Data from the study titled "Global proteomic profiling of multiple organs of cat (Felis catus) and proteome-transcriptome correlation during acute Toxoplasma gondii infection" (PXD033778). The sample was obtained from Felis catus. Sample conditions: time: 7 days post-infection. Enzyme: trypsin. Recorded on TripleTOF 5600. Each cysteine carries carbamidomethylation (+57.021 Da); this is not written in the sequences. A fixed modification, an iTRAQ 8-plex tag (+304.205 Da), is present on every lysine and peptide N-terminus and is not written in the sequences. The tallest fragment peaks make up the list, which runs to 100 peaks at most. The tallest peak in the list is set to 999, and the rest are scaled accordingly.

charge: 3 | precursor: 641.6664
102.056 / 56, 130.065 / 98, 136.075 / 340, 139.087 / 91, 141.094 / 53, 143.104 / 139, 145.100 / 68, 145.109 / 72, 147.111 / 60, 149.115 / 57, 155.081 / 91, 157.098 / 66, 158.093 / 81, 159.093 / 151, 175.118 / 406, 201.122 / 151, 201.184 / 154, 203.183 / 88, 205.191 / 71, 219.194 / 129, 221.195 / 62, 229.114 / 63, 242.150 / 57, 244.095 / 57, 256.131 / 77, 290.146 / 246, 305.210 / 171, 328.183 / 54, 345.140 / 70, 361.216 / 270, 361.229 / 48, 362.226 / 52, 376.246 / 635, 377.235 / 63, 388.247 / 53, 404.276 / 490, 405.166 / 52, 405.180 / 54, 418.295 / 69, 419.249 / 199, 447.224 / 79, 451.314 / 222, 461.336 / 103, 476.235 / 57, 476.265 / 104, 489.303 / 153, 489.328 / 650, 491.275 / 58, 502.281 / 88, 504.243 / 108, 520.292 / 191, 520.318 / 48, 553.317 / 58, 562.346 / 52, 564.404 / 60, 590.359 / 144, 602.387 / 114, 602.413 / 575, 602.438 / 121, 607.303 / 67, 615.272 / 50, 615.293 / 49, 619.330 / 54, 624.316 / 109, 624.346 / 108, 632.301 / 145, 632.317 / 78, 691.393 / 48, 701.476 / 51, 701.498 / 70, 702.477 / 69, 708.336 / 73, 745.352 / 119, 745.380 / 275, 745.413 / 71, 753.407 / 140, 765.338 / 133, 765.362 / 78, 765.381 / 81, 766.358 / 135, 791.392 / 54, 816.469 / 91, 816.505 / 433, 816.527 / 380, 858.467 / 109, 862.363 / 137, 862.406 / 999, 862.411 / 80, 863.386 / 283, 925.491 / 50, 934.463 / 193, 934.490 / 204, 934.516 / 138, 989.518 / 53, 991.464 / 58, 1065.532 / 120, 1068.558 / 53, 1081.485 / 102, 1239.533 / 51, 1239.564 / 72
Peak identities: y1 +R 175.118 | y2 +D 290.146 | y3 +D 405.166 | y4 +V 504.243 | y5 +Q 632.301 | y6 +L 745.380 | y7 +I 858.467 | y8 +M 989.518 | b1 +V 404.276 | b2 +W 590.359 | b5 +TQD 934.490 | b6 +M 1065.532 | y1-17 158.093 | y5-17 615.272 | Imm-W 159.093 | tag ion 305.210
Top candidate: VWTQDMILQVDDR (0.99)
Modifications: only the fixed ones
Molecular formula: C77[13C]7H135N22[15N]O26S
Share of listed intensity explained: 20%
Bond coverage: 10 of 12
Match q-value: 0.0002
Species: Felis catus
Precursor neutral mass: 1921.977 Da
Order not shown by the fragments: T3-D5
Probable second peptide in the scan: AILVDLEPGTMDSVR/3 at m/z 640.68, with y3 361.216 | b3 602.413 | y6 708.336 | y8 862.406